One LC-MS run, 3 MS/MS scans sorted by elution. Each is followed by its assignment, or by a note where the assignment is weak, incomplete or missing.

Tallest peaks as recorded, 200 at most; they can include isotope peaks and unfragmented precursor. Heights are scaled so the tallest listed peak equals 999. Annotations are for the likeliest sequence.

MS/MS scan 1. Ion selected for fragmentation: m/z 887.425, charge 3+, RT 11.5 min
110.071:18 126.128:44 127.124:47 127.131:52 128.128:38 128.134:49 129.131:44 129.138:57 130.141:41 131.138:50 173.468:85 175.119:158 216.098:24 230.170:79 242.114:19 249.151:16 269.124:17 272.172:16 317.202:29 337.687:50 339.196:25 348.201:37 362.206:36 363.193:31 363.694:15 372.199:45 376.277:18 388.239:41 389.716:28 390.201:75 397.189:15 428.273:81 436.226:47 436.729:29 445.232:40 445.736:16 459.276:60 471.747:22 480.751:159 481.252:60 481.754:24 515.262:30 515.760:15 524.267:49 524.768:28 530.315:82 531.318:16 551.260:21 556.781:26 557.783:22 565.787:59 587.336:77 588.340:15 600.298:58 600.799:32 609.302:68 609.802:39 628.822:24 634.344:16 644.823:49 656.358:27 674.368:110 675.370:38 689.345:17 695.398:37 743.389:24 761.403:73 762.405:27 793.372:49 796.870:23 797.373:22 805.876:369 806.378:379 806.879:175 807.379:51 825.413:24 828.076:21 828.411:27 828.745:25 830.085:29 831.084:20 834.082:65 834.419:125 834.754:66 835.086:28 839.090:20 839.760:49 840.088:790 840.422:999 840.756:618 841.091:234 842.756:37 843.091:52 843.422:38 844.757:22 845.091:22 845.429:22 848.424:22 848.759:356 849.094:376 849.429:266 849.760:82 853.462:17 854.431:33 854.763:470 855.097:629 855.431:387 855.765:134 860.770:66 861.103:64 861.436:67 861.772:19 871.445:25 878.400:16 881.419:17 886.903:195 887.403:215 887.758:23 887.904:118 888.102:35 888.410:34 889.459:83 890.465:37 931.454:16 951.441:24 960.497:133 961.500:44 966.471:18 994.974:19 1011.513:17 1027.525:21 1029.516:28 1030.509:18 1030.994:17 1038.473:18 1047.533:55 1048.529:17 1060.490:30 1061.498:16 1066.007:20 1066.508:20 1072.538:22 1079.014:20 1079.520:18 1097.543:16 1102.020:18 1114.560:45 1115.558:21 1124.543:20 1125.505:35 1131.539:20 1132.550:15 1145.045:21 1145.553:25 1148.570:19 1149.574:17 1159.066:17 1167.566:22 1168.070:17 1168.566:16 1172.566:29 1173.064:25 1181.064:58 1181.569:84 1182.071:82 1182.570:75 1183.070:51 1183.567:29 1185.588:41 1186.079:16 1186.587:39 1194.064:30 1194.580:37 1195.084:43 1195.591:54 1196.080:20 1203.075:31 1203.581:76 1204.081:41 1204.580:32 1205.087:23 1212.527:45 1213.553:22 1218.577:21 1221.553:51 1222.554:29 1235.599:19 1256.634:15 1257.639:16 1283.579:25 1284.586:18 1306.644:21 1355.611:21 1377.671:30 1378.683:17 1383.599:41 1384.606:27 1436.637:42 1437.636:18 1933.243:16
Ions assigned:
y1 +R	175.119
y3 +PR	428.273
y6 +PTS[Phospho]	793.372
y6^2	397.189
y8 +SA	951.441
y9 +S	1038.473
y10 +S	1125.505
y11 +S	1212.527
y12 +A	1283.579
b1 +[TMT6plex]-S	317.202
b2 +A	388.239
b3 +A	459.276
b4 +A	530.315
b5 +G	587.336
b6 +S	674.368
b7 +S	761.403
b8 +Q	889.459
b9 +A	960.497
b10 +S	1047.533
b11 +T	1148.570
b12 +S	1235.599
b13 +A	1306.644
b14 +A	1377.671
y4-H3PO4^2	249.151
y6-H3PO4	695.398
y6-H3PO4^2	348.201
y8-H3PO4	853.462
y10-H3PO4	1027.525
y11-H3PO4	1114.560
y12-H3PO4	1185.588
y13-H3PO4	1256.634
y13-H3PO4^2	628.822
b6-H2O	656.358
b7-H2O	743.389
b8-H2O	871.445
b10-H2O	1029.516
b11-NH3	1131.539
b12-NH3	1218.577
prec-H3PO4^3	854.763
prec-H2O^3	881.419
AGS internal	216.098
cleaved tag	230.170
reporter	126.128
reporter	127.124
reporter	127.131
reporter	128.128
reporter	128.134
reporter	129.131
reporter	129.138
reporter	130.141
reporter	131.138
b4 13C	531.318
b5 13C	588.340
b6 13C	675.370
b7 13C	762.405
prec-H3PO4^3 13C	855.097
prec-H3PO4^3 13C2	855.431
prec-H3PO4^3 13C3	855.765
b8 13C	890.465
b9 13C	961.500
b10 13C	1048.529
y11-H3PO4 13C	1115.558
b11-NH3 13C	1132.550
b11 13C	1149.574
y12-H3PO4 13C	1186.587
y13-H3PO4 13C	1257.639
y12 13C	1284.586
b14 13C	1378.683
Possible peptides:
1. [TMT6plex]-SAAAGSSQASTSAAASSSSAPTS[Phospho]PRR (probable, 85%)
2. [TMT6plex]-SAAAGSSQASTSAAASSSSAPT[Phospho]SPRR (unlikely, 10%)
Elemental formula: C99[13C]4H176N34[15N]O45P; Monoisotopic mass: 2659.2402 Da; Protein's organism: Chaetomium thermophilum; Observed mass: 2659.253 Da; Stretches of unproven order: S19-A20, P21-S23, P24-R25

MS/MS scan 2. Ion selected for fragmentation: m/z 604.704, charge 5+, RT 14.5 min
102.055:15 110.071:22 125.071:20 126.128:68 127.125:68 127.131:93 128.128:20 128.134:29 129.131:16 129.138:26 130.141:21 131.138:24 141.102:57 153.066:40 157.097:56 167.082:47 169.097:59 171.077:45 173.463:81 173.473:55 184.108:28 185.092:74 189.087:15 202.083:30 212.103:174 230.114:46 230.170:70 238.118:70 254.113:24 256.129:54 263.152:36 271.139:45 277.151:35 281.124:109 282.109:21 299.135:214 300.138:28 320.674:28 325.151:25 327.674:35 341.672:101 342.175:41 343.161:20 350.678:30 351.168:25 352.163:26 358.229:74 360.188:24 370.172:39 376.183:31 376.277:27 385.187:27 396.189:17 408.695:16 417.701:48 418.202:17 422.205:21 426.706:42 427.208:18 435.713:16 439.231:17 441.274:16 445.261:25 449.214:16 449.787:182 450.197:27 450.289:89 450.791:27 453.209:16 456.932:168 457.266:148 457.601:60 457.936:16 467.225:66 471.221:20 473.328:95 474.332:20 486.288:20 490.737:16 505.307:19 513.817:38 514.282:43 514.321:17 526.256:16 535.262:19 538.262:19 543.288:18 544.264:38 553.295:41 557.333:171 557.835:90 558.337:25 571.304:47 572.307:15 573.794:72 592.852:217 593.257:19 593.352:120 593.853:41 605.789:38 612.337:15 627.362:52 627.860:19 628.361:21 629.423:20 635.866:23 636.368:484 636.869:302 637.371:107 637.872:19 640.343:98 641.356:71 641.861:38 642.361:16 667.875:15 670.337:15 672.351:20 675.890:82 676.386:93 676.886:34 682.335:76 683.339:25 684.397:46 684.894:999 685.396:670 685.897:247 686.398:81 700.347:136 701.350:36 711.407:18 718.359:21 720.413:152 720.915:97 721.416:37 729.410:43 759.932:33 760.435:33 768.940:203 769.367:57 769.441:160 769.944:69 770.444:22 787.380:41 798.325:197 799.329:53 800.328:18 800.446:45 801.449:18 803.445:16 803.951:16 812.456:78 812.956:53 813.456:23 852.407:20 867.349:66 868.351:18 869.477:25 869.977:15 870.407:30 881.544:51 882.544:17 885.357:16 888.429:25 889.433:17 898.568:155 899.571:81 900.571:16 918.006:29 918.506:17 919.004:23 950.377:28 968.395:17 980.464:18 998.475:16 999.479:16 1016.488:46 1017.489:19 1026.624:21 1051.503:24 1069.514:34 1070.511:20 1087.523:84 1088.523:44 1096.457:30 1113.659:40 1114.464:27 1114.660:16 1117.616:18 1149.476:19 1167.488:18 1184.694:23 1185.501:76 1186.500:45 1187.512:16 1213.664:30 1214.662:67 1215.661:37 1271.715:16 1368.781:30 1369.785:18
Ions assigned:
y1 +K[TMT6plex]	376.277
y2 +P	473.328
y6	898.568
y6^2	449.787
y7 +Q	1026.624
y7^2	513.817
y8 +S	1113.659
y8^2	557.333
y9 +A	1184.694
y9^2	592.852
y10^2 +S	636.368
y11 +P	1368.781
y11^2	684.894
y11^3	456.932
y12^2 +A	720.413
y13^2 +P	768.940
y14^2 +S	812.456
y15^2 +N	869.477
y16^2 +P	918.006
y16^3	612.337
b1 +[TMT6plex]-Q	358.229
b2 +S	445.261
b5 +S[Phospho]GE	798.325
b6 +S	885.357
b8 +TQ	1114.464
b9 +A	1185.501
y6-NH3	881.544
y6-NH3^2	441.274
y7-NH3^2	505.307
y10-H2O^2	627.362
y11-H2O^2	675.890
y11-NH3^2	676.386
y12-H2O^2	711.407
y13-H2O^2	759.932
y14-H2O^2	803.445
b3-H3PO4	514.282
b4-H3PO4	571.304
b5-H3PO4	700.347
b6-H3PO4	787.380
b6-H2O	867.349
b7-H3PO4	888.429
b7-H2O	968.395
b8-H3PO4	1016.488
b8-H2O	1096.457
b9-H3PO4	1087.523
b9-H2O	1167.488
AP-CO internal	141.102
SP-CO internal	157.097
SP-H2O internal	167.082
AP internal	169.097
ST-H2O internal	171.077
PN-CO internal	184.108
SP internal	185.092
ST internal	189.087
NS internal	202.083
PN internal	212.103
TQ internal	230.114
SPA-H2O internal	238.118
SPA internal	256.129
PNS-H2O internal	281.124
PNS internal	299.135
PSAS internal	343.161
APNS internal	370.172
PNSP internal	396.189
PNSPA internal	467.225
PSASQ internal	471.221
imm. E	102.055
cleaved tag	230.170
reporter	126.128
reporter	127.125
reporter	127.131
reporter	128.128
reporter	128.134
reporter	129.131
reporter	129.138
reporter	130.141
reporter	131.138
PNS internal 13C	300.138
y6^2 13C	450.289
y6^2 13C2	450.791
y11^3 13C	457.266
y11^3 13C2	457.601
y11^3 13C3	457.936
y2 13C	474.332
y7^2 13C	514.321
y8^2 13C	557.835
y8^2 13C2	558.337
b4-H3PO4 13C	572.307
y9^2 13C	593.352
y9^2 13C2	593.853
y10-H2O^2 13C	627.860
y10-H2O^2 13C2	628.361
y10^2 13C	636.869
y10^2 13C2	637.371
y10^2 13C3	637.872
y11-NH3^2 13C	676.886
y11^2 13C	685.396
y11^2 13C2	685.897
y11^2 13C3	686.398
b5-H3PO4 13C	701.350
y12^2 13C	720.915
y12^2 13C2	721.416
y13-H2O^2 13C	760.435
y13^2 13C	769.441
y13^2 13C2	769.944
y13^2 13C3	770.444
b5 13C	799.329
b5 13C2	800.328
y14-H2O^2 13C	803.951
y14^2 13C	812.956
y14^2 13C2	813.456
b6-H2O 13C	868.351
y15^2 13C	869.977
y6-NH3 13C	882.544
b7-H3PO4 13C	889.433
y6 13C	899.571
y6 13C2	900.571
y16^2 13C	918.506
y16^2 13C2	919.004
b8-H3PO4 13C	1017.489
b9-H3PO4 13C	1088.523
y8 13C	1114.660
b9 13C	1186.500
b9 13C2	1187.512
y11 13C	1369.785
Possible peptides:
1. [TMT6plex]-QSS[Phospho]GESTQAPNSPAPSASQPATRPK[TMT6plex] (probable, 90%)
2. [TMT6plex]-QS[Phospho]SGESTQAPNSPAPSASQPATRPK[TMT6plex] (unlikely, 5%)
Elemental formula: C117[13C]8H206N35[15N]2O47P; Monoisotopic mass: 3018.4814 Da; Protein's organism: Chaetomium thermophilum; Observed mass: 3018.484 Da; Stretches of unproven order: S3-E5, T7-Q8, P20-R23

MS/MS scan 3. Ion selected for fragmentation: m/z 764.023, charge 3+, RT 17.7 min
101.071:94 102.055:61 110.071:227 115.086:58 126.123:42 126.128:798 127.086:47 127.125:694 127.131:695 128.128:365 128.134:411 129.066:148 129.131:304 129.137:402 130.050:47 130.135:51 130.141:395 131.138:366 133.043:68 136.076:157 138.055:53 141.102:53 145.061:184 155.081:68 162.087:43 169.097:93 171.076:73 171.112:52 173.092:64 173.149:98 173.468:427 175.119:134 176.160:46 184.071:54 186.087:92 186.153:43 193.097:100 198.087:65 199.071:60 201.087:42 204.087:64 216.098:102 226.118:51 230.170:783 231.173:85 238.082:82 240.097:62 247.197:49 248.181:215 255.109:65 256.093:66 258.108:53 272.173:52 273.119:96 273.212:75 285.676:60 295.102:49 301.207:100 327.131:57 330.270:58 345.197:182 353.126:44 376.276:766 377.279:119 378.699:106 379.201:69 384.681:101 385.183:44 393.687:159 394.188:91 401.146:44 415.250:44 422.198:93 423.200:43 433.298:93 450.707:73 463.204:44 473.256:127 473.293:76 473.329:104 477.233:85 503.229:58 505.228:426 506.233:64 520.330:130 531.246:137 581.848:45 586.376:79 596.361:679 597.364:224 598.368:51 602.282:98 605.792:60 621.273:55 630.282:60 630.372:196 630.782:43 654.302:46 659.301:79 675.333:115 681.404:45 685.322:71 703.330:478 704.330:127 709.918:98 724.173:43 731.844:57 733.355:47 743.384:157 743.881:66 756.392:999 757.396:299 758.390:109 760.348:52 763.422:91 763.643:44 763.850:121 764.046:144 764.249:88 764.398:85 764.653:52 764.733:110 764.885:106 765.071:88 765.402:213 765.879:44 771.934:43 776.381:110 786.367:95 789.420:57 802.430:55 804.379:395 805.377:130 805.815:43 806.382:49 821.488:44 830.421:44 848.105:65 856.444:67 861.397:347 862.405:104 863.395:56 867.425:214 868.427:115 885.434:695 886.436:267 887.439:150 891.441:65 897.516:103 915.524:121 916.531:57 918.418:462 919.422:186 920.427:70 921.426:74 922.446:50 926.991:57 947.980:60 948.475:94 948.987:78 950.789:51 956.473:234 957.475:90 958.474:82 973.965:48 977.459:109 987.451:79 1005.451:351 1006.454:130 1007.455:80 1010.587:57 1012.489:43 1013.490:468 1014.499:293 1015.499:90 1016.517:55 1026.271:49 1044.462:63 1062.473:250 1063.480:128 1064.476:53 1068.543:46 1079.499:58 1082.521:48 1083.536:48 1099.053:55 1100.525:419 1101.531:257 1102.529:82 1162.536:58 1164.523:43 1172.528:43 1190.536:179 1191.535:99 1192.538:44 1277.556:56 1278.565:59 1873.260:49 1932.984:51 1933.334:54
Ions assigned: -
Possible peptides: none found
Observed mass: 2289.047 Da

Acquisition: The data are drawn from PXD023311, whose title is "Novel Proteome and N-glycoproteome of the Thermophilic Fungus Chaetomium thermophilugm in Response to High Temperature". This one is from Thermochaetoides thermophila. The study asks how the thermophilic fungus Chaetomium thermophilum adapts to high temperature. Mycelia grown for 3 days at the minimum, optimum and maximum growth temperatures (30, 50 and 55 °C) were compared by TMT-labelled quantitative proteomics and HILIC-enriched N-glycoproteomics. Sample details: strain: CGMCC 3.17990; material: mycelium; medium: CCM medium; time: 3 days growth; temperature: 30, 50 and 55 °C mixed in one TMT set; fraction: 3. Proteins were subjected to digestion with trypsin. Measured on Q Exactive Plus (HCD).